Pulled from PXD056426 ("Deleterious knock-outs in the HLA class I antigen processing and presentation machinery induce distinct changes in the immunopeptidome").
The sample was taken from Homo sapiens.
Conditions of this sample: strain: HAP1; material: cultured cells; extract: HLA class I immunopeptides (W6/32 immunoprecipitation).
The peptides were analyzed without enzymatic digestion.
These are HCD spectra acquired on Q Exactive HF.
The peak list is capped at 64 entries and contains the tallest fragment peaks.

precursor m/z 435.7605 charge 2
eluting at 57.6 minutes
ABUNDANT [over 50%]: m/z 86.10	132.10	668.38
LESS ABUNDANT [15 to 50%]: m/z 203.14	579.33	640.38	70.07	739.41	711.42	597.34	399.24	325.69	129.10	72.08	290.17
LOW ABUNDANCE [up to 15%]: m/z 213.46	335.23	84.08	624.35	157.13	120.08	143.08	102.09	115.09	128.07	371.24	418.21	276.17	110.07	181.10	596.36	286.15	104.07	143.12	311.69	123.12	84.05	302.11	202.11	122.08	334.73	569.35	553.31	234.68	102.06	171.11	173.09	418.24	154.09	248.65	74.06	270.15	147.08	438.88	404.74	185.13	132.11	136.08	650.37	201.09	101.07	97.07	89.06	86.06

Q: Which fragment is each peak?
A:
| m/z | ion |
|---|---|
| 132.10 | y1 |
| 203.14 | y2 |
| 286.15 | b2 |
| 399.24 | b3 |
| 248.65 | b4²⁺ |
| 597.34 | b5 |
| 668.38 | b6 |
| 739.41 | b7 |
| 185.13 | y2-H2O |
| 579.33 | b5-H2O |
| 290.17 | b5-H2O²⁺ |
| 650.37 | b6-H2O |
| 325.69 | b6-H2O²⁺ |
| 371.24 | a3 |
| 569.35 | a5 |
| 640.38 | a6 |
| 711.42 | a7 |
| 115.09 | int AA-CO |
| 143.08 | int AA |
| 173.09 | int TA |
| 270.15 | int PTA |
| 70.07 | imm P |
| 74.06 | imm T |
| 84.05 | imm E-H2O |
| 86.10 | imm L/I |
| 102.06 | imm E |

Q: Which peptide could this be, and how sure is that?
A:
#1 REIPTAAL (99%)

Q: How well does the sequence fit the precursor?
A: The theoretical m/z is 435.7558, which gives an error of +10.8 ppm.